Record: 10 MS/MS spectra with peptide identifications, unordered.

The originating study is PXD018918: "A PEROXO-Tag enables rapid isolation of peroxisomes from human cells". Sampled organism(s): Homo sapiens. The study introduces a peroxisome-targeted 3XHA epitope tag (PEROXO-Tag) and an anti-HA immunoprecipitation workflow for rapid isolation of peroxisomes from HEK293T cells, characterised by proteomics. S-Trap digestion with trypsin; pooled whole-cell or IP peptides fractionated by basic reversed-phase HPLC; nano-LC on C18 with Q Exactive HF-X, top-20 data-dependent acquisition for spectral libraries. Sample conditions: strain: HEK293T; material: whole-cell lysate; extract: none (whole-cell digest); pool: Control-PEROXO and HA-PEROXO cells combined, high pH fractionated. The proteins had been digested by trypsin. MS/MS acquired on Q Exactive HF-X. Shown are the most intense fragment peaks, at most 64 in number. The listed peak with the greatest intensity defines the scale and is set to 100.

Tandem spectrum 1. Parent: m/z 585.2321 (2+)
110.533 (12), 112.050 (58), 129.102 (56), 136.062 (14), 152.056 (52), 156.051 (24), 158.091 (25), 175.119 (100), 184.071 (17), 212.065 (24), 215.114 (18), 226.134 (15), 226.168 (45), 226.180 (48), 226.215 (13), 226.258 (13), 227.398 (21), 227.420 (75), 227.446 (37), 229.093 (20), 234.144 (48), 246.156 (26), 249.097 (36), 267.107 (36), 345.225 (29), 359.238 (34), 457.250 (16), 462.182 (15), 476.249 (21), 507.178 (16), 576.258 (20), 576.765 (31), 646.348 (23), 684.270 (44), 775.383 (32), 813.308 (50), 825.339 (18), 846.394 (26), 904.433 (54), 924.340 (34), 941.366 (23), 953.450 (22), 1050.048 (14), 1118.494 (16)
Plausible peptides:
1. NNQESDC[+45.9877]VSK [90%]
Elemental formula: C43H72N14O20S2; Explained intensity: 23%; Bonds covered: 4 of 9; From protein: Glycerol-3-phosphate phosphatase (PGP, A6NDG6); Protein positions: 291-300; Protein's organism: Homo sapiens; Measured neutral mass: 1168.450 Da
Annotation:
y2 234.144
y6 684.270
y7 813.308
y8 941.366
b2 229.093
y1-18 129.102
y8-17 924.340
y8-18^2 462.182
b2-17 212.065

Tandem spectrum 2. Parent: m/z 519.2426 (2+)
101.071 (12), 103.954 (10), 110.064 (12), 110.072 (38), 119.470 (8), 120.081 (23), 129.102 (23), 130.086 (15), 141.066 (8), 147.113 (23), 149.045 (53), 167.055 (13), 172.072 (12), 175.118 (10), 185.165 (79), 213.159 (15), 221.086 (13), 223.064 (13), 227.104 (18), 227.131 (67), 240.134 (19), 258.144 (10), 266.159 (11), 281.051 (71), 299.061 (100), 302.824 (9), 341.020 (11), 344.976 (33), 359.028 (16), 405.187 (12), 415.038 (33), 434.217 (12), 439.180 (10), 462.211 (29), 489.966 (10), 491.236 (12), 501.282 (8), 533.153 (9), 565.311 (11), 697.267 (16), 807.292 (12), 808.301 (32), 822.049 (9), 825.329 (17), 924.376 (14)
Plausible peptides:
1. IVQNC[+45.9877]GTEK [99%]
Elemental formula: C41H72N12O15S2; Explained intensity: 27%; Bonds covered: 5 of 8; Measured neutral mass: 1036.471 Da
Annotation:
y1 147.113
y4 434.217
y6 697.267
y7 825.329
y8 924.376
b2 213.159
y1-18 129.102
y1-17 130.086
y2-18 258.144
y7-17 808.301
a2 185.165
Q immonium 101.071

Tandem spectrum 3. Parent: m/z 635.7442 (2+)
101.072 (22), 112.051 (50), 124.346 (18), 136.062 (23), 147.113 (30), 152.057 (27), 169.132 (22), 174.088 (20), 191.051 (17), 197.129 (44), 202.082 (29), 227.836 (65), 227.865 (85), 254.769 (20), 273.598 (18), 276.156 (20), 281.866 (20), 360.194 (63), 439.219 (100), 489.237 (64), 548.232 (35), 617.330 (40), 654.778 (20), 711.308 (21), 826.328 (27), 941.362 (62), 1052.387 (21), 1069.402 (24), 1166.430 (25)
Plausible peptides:
1. NSQDDYDEER [99%]
Elemental formula: C49H71N15O25; Explained intensity: 25%; Bonds covered: 5 of 9; From protein: Signal recognition particle subunit SRP72 (SRP72, O76094); Protein positions: 138-147; Protein's organism: Homo sapiens; Measured neutral mass: 1269.474 Da
Annotation:
y4 548.232
y5 711.308
y6 826.328
y7 941.362
y8 1069.402
b2 202.082
y8-17 1052.387
a2 174.088
Q immonium 101.072

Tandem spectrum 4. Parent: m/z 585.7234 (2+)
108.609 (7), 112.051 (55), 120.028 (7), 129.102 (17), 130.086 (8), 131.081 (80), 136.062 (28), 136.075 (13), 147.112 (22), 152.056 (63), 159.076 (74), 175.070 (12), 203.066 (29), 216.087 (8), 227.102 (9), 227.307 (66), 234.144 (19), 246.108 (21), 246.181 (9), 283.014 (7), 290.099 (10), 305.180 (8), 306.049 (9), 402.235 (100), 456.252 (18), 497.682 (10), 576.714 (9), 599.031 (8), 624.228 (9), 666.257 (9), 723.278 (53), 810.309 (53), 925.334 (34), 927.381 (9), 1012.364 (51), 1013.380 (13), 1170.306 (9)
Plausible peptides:
1. SASDSGC[+45.9877]DPASK [99%]
Elemental formula: C43H71N13O21S2; Explained intensity: 64%; Bonds covered: 9 of 11; From protein: Lysine-specific demethylase 3B (KDM3B, Q7LBC6); Protein positions: 289-300; Protein's organism: Homo sapiens; Measured neutral mass: 1169.432 Da
Annotation:
y1 147.112
y2 234.144
y3 305.180
y4 402.235
y6 666.257
y7 723.278
y8 810.309
y9 925.334
y10 1012.364
b2 159.076
b3 246.108
y1-18 129.102
y1-17 130.086
y10-18^2 497.682
a2 131.081
parent-18^2 576.714
int SD-28 175.070
int SD 203.066
int SDS 290.099

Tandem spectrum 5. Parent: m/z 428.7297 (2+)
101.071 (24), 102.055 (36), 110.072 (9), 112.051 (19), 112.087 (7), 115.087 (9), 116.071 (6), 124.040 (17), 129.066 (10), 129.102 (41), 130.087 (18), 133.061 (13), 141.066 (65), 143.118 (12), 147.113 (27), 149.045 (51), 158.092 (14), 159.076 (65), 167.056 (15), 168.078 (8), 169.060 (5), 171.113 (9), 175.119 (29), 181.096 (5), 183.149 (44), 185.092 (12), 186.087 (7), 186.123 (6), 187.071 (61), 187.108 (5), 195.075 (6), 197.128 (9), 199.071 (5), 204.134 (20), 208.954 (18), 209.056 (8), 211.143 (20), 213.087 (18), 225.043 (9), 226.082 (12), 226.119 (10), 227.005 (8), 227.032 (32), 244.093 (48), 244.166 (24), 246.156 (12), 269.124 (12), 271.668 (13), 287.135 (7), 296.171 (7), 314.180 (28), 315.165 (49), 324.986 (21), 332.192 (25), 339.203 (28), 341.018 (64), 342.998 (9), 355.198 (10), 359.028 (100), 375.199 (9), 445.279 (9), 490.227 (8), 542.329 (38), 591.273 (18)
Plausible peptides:
1. GEGAPIQGK [99%]
Elemental formula: C36H61N11O13; Explained intensity: 42%; Bonds covered: 7 of 8; From protein: Ribosome-binding protein 1 (RRBP1, Q9P2E9); Protein positions: 540-548; Protein's organism: Homo sapiens; Measured neutral mass: 855.445 Da
Annotation:
y1 147.113
y2 204.134
y3 332.192
y4 445.279
y5 542.329
y5^2 271.668
b2 187.071
b3 244.093
y1-18 129.102
y1-17 130.087
y2-18 186.123
y2-17 187.108
y3-18 314.180
y3-17 315.165
b2-18 169.060
b3-18 226.082
a2 159.076
int GAP 226.119
int PIQ 339.203
Q immonium 101.071
E immonium 102.055

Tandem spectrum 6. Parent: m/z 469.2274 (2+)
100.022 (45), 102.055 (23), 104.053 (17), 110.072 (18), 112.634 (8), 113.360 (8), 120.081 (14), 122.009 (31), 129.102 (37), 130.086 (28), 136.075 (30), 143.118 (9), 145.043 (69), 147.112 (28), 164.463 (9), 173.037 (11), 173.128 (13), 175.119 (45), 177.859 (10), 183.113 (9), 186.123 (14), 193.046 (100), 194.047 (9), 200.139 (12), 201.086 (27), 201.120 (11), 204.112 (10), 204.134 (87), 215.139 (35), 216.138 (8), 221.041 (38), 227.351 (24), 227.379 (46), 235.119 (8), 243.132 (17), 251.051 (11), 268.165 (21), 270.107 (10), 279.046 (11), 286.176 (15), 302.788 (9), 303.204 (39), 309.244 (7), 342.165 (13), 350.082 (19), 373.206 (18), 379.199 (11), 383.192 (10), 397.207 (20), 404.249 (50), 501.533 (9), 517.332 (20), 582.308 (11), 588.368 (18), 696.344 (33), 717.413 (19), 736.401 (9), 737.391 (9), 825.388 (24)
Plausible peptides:
1. AC[+45.9877]EAITVGK [99%]
Elemental formula: C38H68N10O13S2; Explained intensity: 41%; Bonds covered: 7 of 8; From protein: Guanine nucleotide-binding protein-like 1 (GNL1, P36915); Protein positions: 293-301; Protein's organism: Homo sapiens; Measured neutral mass: 936.440 Da
Annotation:
y1 147.112
y2 204.134
y3 303.204
y4 404.249
y5 517.332
y6 588.368
y7 717.413
b2 221.041
b3 350.082
y1-18 129.102
y1-17 130.086
y2-18 186.123
y3-17 286.176
a2 193.046
E immonium 102.055
a2+i 194.047

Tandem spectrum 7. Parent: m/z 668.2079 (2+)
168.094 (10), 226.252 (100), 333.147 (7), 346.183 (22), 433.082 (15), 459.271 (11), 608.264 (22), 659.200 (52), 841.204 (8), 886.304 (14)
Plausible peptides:
1. QGC[+45.9877]DC[+45.9877]EC[+45.9877]LGGGR [90%]
Elemental formula: C46H78N16O18S6; Explained intensity: 52%; Bonds covered: 4 of 11; From protein: 14 kDa phosphohistidine phosphatase (PHPT1, Q9NRX4); Protein positions: 67-78; Protein's organism: Homo sapiens; Measured neutral mass: 1334.401 Da
Annotation:
y4 346.183
y5 459.271
y6 608.264
y8 886.304
b4-17 433.082
parent-18^2 659.200

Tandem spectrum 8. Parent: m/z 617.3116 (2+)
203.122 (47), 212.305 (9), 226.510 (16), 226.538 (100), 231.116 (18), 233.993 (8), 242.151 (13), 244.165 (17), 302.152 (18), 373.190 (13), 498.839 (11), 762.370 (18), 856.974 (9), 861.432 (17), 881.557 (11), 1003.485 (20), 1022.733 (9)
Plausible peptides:
1. MVAAVAC[+45.9877]AQVPK [90%]
Elemental formula: C52H92N14O14S3; Explained intensity: 45%; Bonds covered: 5 of 11; From protein: Methylcrotonoyl-CoA carboxylase beta chain, mitochondrial (MCCC2, Q9HCC0); Protein positions: 425-436; Protein's organism: Homo sapiens; Measured neutral mass: 1232.609 Da
Annotation:
y2 244.165
y7 762.370
y8 861.432
b2 231.116
b3 302.152
b4 373.190
a2 203.122
int VAA 242.151

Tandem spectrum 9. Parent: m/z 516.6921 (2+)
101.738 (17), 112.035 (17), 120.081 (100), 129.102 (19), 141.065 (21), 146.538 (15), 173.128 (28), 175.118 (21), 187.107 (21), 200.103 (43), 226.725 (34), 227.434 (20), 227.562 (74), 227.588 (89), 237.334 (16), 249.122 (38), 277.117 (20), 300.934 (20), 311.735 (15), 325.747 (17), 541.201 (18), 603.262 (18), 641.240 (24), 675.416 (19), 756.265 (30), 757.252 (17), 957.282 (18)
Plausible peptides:
1. FEDC[+45.9877]TSER [90%]
Elemental formula: C40H61N11O17S2; Explained intensity: 30%; Bonds covered: 3 of 7; From protein: Pre-mRNA-splicing factor ATP-dependent RNA helicase DHX16 (DHX16, O60231); Protein positions: 483-490; Protein's organism: Homo sapiens; Measured neutral mass: 1031.370 Da
Annotation:
y1 175.118
y5 641.240
y6 756.265
b2 277.117
a2 249.122
F immonium 120.081

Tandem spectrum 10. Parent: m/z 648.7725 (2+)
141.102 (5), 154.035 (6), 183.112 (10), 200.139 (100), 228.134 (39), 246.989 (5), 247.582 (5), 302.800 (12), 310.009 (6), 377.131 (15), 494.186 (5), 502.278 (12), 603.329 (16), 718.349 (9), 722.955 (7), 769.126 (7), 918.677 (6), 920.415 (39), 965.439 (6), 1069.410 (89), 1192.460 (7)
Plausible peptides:
1. NLC[+45.9877]SDDTPMVR [99%]
Elemental formula: C50H85N15O19S3; Explained intensity: 78%; Bonds covered: 5 of 10; From protein: Serine/threonine-protein phosphatase 2A 65 kDa regulatory subunit A alpha isoform (PPP2R1A, P30153); Protein positions: 172-182; Protein's organism: Homo sapiens; Measured neutral mass: 1295.530 Da
Annotation:
y4 502.278
y5 603.329
y6 718.349
y8 920.415
y9 1069.410
b2 228.134
b3 377.131
a2 200.139